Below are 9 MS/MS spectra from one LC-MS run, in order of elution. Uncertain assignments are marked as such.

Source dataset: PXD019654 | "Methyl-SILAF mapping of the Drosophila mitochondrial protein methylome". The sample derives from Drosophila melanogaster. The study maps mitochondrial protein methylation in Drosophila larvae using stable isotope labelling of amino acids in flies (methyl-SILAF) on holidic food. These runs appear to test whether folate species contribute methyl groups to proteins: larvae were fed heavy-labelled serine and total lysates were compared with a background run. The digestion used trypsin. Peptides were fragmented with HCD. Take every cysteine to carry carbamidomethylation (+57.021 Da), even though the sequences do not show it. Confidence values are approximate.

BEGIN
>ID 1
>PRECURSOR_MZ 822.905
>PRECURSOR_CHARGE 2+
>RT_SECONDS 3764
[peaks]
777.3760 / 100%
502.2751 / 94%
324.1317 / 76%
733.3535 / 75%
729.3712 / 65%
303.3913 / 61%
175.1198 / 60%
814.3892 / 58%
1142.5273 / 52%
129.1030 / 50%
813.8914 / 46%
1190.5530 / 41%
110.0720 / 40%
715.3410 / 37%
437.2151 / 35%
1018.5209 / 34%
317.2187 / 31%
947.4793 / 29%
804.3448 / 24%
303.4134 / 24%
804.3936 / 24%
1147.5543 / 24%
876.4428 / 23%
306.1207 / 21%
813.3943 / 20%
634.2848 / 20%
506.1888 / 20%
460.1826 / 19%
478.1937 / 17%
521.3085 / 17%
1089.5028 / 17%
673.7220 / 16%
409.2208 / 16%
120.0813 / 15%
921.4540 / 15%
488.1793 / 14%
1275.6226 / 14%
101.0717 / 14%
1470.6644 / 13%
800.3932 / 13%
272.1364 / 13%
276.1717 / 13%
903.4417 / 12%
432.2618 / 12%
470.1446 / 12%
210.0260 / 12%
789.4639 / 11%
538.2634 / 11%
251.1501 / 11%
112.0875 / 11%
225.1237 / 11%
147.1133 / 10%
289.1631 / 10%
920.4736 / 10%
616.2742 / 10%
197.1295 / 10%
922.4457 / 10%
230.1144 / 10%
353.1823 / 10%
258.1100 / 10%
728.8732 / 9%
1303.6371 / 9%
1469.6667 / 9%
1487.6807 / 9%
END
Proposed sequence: GEHLTGEFRDNVNR isolated at M+1 [very high, 99%]
Modified residues: none
Formula: C68H106N24O24
Calculated mass: 1642.7812 Da
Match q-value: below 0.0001
From protein: GH16740p (GstT4, Q8MRM0)
Protein positions: 40-53
Precursor neutral mass: 1643.795 Da (M+1 peak)
Residues whose order the peaks leave open: G1-E2, G6-E7, F8-D10, N11-V12
Labelled peaks: 110.07 -> imm H, 112.09 -> imm R-NH3, 120.08 -> imm F, 175.12 -> y1, 251.15 -> int(HL), 272.14 -> y2-NH3, 289.16 -> y2, 306.12 -> b3-H2O, 324.13 -> b3, 409.22 -> a4, 437.22 -> b4, 502.28 -> y4, 538.26 -> b5, 729.37 -> y12 2+, 813.39 -> prec-H2O 2+, 813.89 -> prec-NH3 2+, 814.39 -> prec-NH3 2+ isotope, 903.44 -> y7-NH3, 920.47 -> y7, 1089.50 -> y9-NH3, 1142.53 -> b10, 1190.55 -> y10-NH3, 1303.64 -> y11-NH3

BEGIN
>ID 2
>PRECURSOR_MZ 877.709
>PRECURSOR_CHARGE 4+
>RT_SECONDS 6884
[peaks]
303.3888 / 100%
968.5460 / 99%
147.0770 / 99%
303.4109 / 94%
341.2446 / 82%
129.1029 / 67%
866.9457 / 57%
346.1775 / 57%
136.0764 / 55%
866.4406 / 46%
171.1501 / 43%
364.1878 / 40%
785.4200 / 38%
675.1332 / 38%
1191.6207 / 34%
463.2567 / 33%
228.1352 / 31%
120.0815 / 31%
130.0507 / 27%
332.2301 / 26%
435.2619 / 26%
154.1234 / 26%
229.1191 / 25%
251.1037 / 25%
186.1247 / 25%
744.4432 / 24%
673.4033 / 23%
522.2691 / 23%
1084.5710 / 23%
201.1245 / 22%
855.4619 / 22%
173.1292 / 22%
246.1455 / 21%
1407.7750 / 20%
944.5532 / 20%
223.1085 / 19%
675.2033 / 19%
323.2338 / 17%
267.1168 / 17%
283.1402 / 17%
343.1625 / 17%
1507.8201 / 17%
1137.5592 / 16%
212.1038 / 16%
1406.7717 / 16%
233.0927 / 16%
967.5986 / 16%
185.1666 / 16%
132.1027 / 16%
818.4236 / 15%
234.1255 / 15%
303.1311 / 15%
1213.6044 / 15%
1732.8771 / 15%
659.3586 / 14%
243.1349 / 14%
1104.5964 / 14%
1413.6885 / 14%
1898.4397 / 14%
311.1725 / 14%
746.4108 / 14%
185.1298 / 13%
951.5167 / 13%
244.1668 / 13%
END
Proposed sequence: YSLVVENGKVTELNVEPDGTGLSCSLANNIGKK isolated at M+2 [moderate, 80%]; or YSLVVEN(deam)GKVTELNVEPDGTGLSCSLANNIGKK isolated at M+1 [very low, 10%]
From protein: Peroxiredoxin-5 (Prx5, Q960M4)
Protein positions: 158-190
Precursor neutral mass: 3506.807 Da (M+2 peak)
Labelled peaks (best match): 129.10 -> y1-H2O, 136.08 -> imm Y, 223.11 -> a2, 233.09 -> b2-H2O, 251.10 -> b2, 332.23 -> y3, 343.16 -> int(VEN), 346.18 -> b3-H2O, 364.19 -> b3, 435.26 -> a4, 463.26 -> b4, 673.40 -> y6, 744.44 -> y7, 866.44 -> y17 2+, 866.95 -> y17 2+ isotope, 944.55 -> y9, 1104.60 -> y10, 1191.62 -> y11

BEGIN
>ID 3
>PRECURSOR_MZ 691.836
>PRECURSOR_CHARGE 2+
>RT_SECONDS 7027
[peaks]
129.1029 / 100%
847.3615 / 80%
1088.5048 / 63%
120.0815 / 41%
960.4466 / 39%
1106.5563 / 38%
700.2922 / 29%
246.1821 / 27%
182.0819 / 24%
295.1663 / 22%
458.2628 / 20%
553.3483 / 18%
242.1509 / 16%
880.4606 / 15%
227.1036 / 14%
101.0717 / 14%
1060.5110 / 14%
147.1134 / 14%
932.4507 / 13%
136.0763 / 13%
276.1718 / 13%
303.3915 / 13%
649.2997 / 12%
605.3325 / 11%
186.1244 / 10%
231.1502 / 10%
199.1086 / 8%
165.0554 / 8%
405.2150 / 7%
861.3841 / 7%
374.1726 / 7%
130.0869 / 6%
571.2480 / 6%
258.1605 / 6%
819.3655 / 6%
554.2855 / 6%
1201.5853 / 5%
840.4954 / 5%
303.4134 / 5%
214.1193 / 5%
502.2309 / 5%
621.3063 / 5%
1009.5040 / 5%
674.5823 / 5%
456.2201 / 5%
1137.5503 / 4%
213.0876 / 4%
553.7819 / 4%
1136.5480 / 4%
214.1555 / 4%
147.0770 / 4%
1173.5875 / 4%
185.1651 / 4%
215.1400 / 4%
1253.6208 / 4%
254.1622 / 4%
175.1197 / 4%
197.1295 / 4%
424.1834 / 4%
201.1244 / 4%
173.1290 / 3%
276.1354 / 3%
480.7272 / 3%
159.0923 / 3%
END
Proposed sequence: RPSDDEFLQLY [very high, 99%]
Modified residues: none
Formula: C62H91N15O21
Calculated mass: 1381.6514 Da
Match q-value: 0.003
From protein: Acyl-CoA-binding protein homolog (Acbp2, P42281)
Protein positions: 19-29
Precursor neutral mass: 1381.657 Da
Cleavage: one end was not made by the enzyme
Residues whose order the peaks leave open: R1-P2, S3-D4
Labelled peaks: 101.07 -> imm Q, 120.08 -> imm F, 136.08 -> imm Y, 182.08 -> y1, 254.16 -> b2, 295.17 -> y2, 405.22 -> y3-H2O, 424.18 -> b7 2+, 456.22 -> b4, 480.73 -> b8 2+, 571.25 -> b5, 700.29 -> b6, 819.37 -> a7, 847.36 -> b7, 932.45 -> a8, 960.45 -> b8, 1060.51 -> a9, 1088.50 -> b9, 1173.59 -> a10, 1201.59 -> b10

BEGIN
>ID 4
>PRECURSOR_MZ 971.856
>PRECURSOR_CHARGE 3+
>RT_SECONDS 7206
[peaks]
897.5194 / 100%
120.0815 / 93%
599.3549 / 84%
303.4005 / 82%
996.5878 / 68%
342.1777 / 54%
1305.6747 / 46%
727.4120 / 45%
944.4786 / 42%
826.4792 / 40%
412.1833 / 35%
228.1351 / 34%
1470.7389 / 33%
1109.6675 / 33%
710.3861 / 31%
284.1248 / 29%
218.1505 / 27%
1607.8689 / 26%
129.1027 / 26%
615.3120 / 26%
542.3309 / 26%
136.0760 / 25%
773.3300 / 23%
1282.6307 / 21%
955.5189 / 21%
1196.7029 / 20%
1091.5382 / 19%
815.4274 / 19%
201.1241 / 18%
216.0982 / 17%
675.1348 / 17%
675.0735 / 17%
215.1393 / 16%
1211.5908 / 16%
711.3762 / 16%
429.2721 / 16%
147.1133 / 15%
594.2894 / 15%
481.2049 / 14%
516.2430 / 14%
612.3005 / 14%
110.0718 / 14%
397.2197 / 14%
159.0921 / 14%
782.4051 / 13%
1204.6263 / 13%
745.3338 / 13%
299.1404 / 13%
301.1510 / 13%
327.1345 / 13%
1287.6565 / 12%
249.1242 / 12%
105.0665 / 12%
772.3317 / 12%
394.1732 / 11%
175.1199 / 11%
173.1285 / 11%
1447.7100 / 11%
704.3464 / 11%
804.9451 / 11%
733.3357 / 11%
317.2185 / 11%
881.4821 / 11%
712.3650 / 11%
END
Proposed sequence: SQGKDVSIEFLTPADQSLVAVQGPQVAK isolated at M+1 [very high, 99%]
Modified residues: none
Formula: C128H210N34O43
Calculated mass: 2911.5291 Da
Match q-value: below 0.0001
From protein: Aminomethyltransferase (Gcst, Q5BII9)
Protein positions: 162-189
Precursor neutral mass: 2912.546 Da (M+1 peak)
Residues whose order the peaks leave open: S1-Q2, G3-D5, S7-I8, P13-Q16, P24-Q25
Labelled peaks: 120.08 -> imm F, 129.10 -> y1-H2O, 147.11 -> y1, 201.12 -> y2-NH3, 215.14 -> int(LT), 216.10 -> b2, 218.15 -> y2, 228.14 -> int(VQ), 284.12 -> int(PAD), 301.15 -> int(GKD), 317.22 -> y3, 412.18 -> int(PADQ), 516.24 -> b5, 542.33 -> y5, 599.35 -> y6, 612.30 -> int(PADQSL), 615.31 -> b6, 710.39 -> y7-NH3, 727.41 -> y7, 815.43 -> b8, 826.48 -> y8, 897.52 -> y9, 944.48 -> b9, 996.59 -> y10, 1091.54 -> b10, 1109.67 -> y11, 1196.70 -> y12, 1204.63 -> b11, 1287.66 -> b12-H2O, 1305.67 -> b12, 1607.87 -> y16

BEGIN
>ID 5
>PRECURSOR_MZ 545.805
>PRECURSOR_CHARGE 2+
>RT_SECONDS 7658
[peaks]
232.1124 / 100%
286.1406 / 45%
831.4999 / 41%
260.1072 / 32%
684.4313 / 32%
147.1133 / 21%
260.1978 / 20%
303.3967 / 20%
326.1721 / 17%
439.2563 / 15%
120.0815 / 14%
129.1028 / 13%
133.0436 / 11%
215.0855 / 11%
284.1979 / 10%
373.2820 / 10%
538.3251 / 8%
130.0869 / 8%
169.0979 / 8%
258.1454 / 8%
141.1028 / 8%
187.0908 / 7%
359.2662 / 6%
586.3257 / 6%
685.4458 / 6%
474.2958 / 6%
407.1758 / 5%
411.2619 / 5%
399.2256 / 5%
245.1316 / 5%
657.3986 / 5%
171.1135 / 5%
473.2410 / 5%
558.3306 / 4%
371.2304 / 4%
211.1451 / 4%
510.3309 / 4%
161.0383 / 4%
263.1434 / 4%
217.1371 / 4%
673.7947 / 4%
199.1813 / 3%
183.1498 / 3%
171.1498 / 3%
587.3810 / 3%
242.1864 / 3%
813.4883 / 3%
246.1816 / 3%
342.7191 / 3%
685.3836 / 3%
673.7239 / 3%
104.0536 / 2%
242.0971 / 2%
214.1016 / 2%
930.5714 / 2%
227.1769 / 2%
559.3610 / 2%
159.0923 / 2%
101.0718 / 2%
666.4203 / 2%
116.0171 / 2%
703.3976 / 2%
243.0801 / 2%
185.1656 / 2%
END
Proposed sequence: CVFPLDLVK [very high, 99%]
Modified residues: only the fixed ones
Formula: C51H83N11O13S
Calculated mass: 1089.5893 Da
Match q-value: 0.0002
From protein: Mitochondrial glutamate carrier 2 (GC1, Q9VGF7)
Protein positions: 38-46
Precursor neutral mass: 1089.595 Da
Cleavage: one end was not made by the enzyme
Residues whose order the peaks leave open: none
Labelled peaks: 120.08 -> imm F, 129.10 -> y1-H2O, 130.09 -> y1-NH3, 133.04 -> a1, 147.11 -> y1, 183.15 -> int(PL-CO), 211.15 -> int(PL), 232.11 -> a2, 242.10 -> b2-H2O, 245.13 -> int(FP), 246.18 -> y2, 260.11 -> b2, 326.17 -> int(PLD), 342.72 -> y6 2+, 359.27 -> y3, 407.18 -> b3, 439.26 -> int(PLDL), 473.24 -> int(FPLD), 474.30 -> y4, 538.33 -> int(PLDLV), 587.38 -> y5, 666.42 -> y6-H2O, 684.43 -> y6, 813.49 -> y7-H2O, 831.50 -> y7, 930.57 -> y8

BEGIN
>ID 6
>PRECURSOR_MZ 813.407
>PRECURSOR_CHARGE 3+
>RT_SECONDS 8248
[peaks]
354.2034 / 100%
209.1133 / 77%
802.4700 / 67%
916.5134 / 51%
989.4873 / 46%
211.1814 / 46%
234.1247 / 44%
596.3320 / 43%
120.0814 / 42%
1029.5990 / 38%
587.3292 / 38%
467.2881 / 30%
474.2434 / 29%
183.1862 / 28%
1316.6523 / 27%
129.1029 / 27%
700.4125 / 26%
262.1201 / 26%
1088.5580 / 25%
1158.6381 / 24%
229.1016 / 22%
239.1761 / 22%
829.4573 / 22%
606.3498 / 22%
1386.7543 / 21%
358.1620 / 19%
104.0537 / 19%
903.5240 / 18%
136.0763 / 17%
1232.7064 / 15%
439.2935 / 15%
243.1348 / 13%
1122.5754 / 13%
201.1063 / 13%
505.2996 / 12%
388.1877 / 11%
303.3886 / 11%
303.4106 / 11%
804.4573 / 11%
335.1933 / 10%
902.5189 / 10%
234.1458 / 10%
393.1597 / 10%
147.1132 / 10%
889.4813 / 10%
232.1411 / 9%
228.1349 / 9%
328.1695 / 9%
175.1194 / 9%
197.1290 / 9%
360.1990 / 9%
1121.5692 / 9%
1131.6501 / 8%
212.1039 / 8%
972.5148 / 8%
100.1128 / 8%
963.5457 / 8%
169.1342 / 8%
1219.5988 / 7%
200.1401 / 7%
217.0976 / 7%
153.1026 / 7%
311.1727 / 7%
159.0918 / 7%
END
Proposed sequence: FKVSEANITMPMVCELLNQGR isolated at M+1 [very high, 99%]
Modified residues: only the fixed ones
Formula: C104H173N29O32S3
Calculated mass: 2436.1964 Da
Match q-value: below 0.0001
From protein: Branched-chain-amino-acid aminotransferase (Bcat, Q9VYD5)
Protein positions: 361-381
Precursor neutral mass: 2437.199 Da (M+1 peak)
Residues whose order the peaks leave open: F1-I8, T9-M10
Labelled peaks: 104.05 -> imm M, 120.08 -> imm F, 175.12 -> y1, 232.14 -> y2, 328.17 -> int(PMV), 360.20 -> y3, 474.24 -> y4, 587.33 -> y5, 700.41 -> y6, 829.46 -> y7, 889.48 -> b8, 972.51 -> b9-H2O, 989.49 -> y8, 1088.56 -> y9, 1121.57 -> b10, 1122.58 -> b10 isotope, 1219.60 -> y10, 1316.65 -> y11

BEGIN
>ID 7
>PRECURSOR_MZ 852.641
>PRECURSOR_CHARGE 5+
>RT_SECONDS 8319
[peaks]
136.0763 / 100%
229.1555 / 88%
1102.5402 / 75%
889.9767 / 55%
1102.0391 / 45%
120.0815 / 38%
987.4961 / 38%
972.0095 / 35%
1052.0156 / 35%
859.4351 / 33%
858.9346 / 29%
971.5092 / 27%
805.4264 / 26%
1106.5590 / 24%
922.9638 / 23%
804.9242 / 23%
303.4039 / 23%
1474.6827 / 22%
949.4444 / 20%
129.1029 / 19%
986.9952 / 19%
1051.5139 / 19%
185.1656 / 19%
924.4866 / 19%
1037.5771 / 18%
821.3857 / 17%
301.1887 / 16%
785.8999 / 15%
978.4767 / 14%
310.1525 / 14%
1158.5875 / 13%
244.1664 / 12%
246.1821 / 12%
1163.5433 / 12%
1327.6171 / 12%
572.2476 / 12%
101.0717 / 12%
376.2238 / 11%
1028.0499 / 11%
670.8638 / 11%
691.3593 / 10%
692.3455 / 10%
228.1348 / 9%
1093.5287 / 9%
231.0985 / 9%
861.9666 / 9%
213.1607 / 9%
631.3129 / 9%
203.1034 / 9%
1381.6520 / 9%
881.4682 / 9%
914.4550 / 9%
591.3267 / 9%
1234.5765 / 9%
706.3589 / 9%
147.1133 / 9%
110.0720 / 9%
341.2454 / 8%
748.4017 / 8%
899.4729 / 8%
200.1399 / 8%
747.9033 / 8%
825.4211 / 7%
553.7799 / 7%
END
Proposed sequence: TAHKNGTTLKEEAINLGYLTEQQFNDWVRPEQMLGPK isolated at M+2 [very high, 99%]
Modified residues: none
Formula: C188H294N52O59S
Calculated mass: 4256.1324 Da
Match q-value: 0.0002
From protein: fumarate hydratase (Fum1, Q8SXM1)
Protein positions: 459-495
Precursor neutral mass: 4258.169 Da (M+2 peak)
Residues whose order the peaks leave open: T1-H3, K4-L9, K10-A13, L16-G17, F24-D26, W27-R29, P30-L34
Labelled peaks: 101.07 -> imm Q, 110.07 -> imm H, 120.08 -> imm F, 129.10 -> y1-H2O, 136.08 -> imm Y, 147.11 -> y1, 200.14 -> int(IN-CO), 203.10 -> int(TT), 228.13 -> int(IN), 231.10 -> int(TE), 244.17 -> y2, 301.19 -> y3, 310.15 -> b3, 670.86 -> y11 2+, 691.36 -> b13 2+, 692.35 -> b7-H2O, 747.90 -> b14 2+, 748.40 -> b14 2+ isotope, 804.92 -> b15 2+, 805.43 -> b15 2+ isotope, 858.93 -> y14 2+, 859.44 -> y14 2+ isotope, 889.98 -> b17 2+, 899.47 -> y8, 914.46 -> y15-NH3 2+, 922.96 -> y15 2+, 924.49 -> b9, 971.51 -> b18 2+, 972.01 -> b18 2+ isotope, 978.48 -> y16-NH3 2+, 987.00 -> y16 2+, 987.50 -> y16 2+ isotope, 1028.05 -> b19 2+, 1051.51 -> y17 2+, 1052.02 -> y17 2+ isotope, 1093.53 -> y18-NH3 2+, 1102.04 -> y18 2+, 1102.54 -> y18 2+ isotope, 1158.59 -> y19 2+

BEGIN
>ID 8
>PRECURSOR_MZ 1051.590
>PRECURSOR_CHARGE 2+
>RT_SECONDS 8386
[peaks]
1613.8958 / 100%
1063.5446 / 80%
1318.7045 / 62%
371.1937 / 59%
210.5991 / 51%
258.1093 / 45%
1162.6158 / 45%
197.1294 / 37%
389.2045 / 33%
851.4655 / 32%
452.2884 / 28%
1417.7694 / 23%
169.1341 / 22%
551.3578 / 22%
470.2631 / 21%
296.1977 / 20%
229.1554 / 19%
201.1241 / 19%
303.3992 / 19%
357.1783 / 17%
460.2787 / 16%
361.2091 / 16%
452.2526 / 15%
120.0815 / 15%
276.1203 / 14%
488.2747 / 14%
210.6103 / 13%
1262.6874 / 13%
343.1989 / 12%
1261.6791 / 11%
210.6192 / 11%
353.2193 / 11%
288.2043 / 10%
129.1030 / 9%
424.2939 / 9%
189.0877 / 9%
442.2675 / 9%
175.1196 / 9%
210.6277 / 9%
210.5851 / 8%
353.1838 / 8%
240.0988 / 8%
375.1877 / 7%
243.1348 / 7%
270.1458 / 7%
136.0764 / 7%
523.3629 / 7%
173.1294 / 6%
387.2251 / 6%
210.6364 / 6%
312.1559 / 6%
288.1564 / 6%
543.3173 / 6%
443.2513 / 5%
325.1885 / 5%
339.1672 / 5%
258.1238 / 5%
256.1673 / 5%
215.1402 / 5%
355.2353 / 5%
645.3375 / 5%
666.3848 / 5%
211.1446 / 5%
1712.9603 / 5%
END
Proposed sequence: TSSIVPVVGVVPDFSLSELR isolated at M+1 [very high, 99%]
Modified residues: none
Formula: C95H157N23O30
Calculated mass: 2100.1467 Da
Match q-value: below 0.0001
From protein: LP09908p (Dmel\CG11095, Q9VY79)
Protein positions: 164-183
Precursor neutral mass: 2101.165 Da (M+1 peak)
Residues whose order the peaks leave open: T1-S2, P6-V7, P12-D13, F14-E18
Labelled peaks: 120.08 -> imm F, 169.13 -> int(VP-CO), 173.13 -> int(SI-CO), 175.12 -> y1, 189.09 -> b2, 197.13 -> int(VP), 201.12 -> int(SI), 215.14 -> int(EL-CO), 243.13 -> int(EL), 256.17 -> int(VVG), 258.11 -> b3-H2O, 270.15 -> int(SSI-H2O), 276.12 -> b3, 288.16 -> int(SSI), 288.20 -> y2, 296.20 -> int(VPV), 312.16 -> int(VPD), 353.22 -> int(PVVG), 355.24 -> int(VVGV), 361.21 -> a4, 371.19 -> b4-H2O, 387.23 -> int(SSIV), 389.20 -> b4, 443.25 -> int(LSEL), 452.29 -> int(PVVGV), 460.28 -> a5, 470.26 -> b5-H2O, 488.27 -> b5, 551.36 -> int(PVVGVV), 666.38 -> b7-H2O, 851.47 -> y7, 1063.54 -> y9, 1162.62 -> y10, 1261.68 -> y11, 1262.69 -> y11 isotope, 1318.70 -> y12, 1417.77 -> y13, 1613.90 -> y15, 1712.96 -> y16

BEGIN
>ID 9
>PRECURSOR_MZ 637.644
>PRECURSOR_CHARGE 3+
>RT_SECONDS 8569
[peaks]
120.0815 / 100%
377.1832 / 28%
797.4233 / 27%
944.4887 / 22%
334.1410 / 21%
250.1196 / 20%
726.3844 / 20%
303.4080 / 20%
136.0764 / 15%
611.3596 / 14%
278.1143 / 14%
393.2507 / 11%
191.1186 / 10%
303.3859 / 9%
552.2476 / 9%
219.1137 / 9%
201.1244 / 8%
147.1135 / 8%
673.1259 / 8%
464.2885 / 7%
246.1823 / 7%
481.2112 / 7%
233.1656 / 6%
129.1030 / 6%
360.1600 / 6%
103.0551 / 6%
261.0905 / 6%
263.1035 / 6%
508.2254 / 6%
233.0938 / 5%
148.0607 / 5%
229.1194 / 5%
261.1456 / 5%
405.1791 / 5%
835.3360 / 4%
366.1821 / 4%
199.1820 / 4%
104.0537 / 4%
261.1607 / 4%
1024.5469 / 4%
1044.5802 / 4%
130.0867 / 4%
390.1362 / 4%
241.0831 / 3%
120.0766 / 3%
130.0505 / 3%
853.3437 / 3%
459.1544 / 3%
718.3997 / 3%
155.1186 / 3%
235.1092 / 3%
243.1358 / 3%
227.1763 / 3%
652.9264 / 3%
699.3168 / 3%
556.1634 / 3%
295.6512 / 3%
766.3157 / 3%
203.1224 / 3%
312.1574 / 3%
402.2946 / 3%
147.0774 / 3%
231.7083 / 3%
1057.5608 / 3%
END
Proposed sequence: NYVMEESIFADFAFVK isolated at M+1 [very high, 99%]
Modified residues: none
Formula: C90H128N18O26S
Calculated mass: 1908.8968 Da
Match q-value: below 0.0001
Precursor neutral mass: 1909.910 Da (M+1 peak)
Residues whose order the peaks leave open: N1-Y2
Labelled peaks: 104.05 -> imm M, 120.08 -> imm F, 129.10 -> y1-H2O, 130.09 -> y1-NH3, 136.08 -> imm Y, 147.11 -> y1, 191.12 -> int(FA-CO), 201.12 -> int(SI), 219.11 -> int(FA), 233.17 -> int(IF-CO), 235.11 -> int(DF-CO), 246.18 -> y2, 250.12 -> a2, 261.09 -> b2-NH3, 261.16 -> int(IF), 263.10 -> int(DF), 278.11 -> b2, 334.14 -> int(FAD), 360.16 -> b3-NH3, 366.18 -> int(FAF), 377.18 -> b3, 390.14 -> int(MEE), 393.25 -> y3, 405.18 -> int(ADFA), 464.29 -> y4, 481.21 -> int(FADF), 508.23 -> b4, 611.36 -> y5, 726.38 -> y6, 766.32 -> b6, 797.42 -> y7, 835.34 -> b7-H2O, 853.34 -> b7, 944.49 -> y8